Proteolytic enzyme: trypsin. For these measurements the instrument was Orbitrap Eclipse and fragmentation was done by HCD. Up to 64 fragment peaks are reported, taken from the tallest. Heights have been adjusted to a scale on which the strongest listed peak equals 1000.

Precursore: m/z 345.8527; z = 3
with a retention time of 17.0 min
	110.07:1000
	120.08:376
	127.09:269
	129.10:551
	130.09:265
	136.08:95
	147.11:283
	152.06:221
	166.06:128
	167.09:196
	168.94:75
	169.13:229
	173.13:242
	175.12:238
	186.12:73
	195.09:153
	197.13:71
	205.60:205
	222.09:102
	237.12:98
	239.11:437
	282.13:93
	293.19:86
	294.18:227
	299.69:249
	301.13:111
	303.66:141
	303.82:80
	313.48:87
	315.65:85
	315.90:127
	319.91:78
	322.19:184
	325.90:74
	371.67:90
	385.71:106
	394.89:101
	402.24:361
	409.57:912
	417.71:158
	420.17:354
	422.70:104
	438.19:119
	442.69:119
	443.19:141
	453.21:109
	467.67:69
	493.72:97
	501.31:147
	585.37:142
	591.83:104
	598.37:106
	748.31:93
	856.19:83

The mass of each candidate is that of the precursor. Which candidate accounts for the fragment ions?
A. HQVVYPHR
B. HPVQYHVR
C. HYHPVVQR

HYHPVVQR (C). Matched b and y ions per candidate: 2 for A, 1 for B and 7 for C.

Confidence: high
Peak assignments: 175.12 -> y1, 402.24 -> y3, 501.31 -> y4, 598.37 -> y5, 299.69 -> y5 2+, 301.13 -> b2, 438.19 -> b3, 420.17 -> b3-H2O, 110.07 -> imm. H, 136.08 -> imm. Y